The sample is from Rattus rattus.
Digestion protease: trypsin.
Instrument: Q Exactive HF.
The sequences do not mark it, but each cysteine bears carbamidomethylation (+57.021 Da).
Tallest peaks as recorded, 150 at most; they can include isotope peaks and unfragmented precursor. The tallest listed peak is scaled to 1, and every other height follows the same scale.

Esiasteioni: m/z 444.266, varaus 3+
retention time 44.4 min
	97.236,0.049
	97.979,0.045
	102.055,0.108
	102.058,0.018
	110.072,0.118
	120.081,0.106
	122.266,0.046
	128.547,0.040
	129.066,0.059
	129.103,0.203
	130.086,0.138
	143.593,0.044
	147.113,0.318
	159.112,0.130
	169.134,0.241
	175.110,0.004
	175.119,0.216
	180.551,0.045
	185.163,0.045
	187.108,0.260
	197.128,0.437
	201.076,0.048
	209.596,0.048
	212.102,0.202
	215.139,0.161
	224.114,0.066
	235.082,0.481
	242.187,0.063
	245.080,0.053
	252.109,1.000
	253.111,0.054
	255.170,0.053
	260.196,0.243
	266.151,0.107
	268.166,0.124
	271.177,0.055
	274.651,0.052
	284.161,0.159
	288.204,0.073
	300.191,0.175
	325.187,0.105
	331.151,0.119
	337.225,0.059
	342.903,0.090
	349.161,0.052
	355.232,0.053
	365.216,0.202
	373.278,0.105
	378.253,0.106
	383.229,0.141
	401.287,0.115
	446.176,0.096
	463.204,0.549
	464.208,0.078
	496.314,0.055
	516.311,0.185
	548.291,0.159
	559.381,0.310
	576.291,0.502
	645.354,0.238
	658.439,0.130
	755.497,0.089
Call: NHPNLPVSVILK
Reliability: very high
Next best: none
Modifications: none; Formula: C61H103N17O16; Theoretical neutral mass: 1329.7769 Da; Intensity explained: 74%; Bonds covered: 9 of 11; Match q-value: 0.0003; Observed mass: 1329.776 Da; Order taken from the database: N1-H2, S8-V9
Fragment matches: {"110.07": "imm H", "129.10": "y1-H2O", "130.09": "y1-NH3", "147.11": "y1", "159.11": "int VS-CO", "169.13": "int PV-CO", "187.11": "int VS", "197.13": "int PV", "212.10": "int PN", "224.11": "a2", "235.08": "b2-NH3", "242.19": "y2-H2O", "252.11": "b2", "253.11": "b2 13C", "260.20": "y2", "266.15": "int PVS-H2O", "284.16": "int PVS", "300.19": "int SVI", "325.19": "int PNL", "331.15": "b3-H2O", "349.16": "b3", "373.28": "y3", "378.25": "y7^2", "383.23": "int PVSV", "446.18": "b4-NH3", "463.20": "b4", "464.21": "b4 13C", "496.31": "int PVSVI", "548.29": "a5", "559.38": "y5", "576.29": "b5", "658.44": "y6", "755.50": "y7"}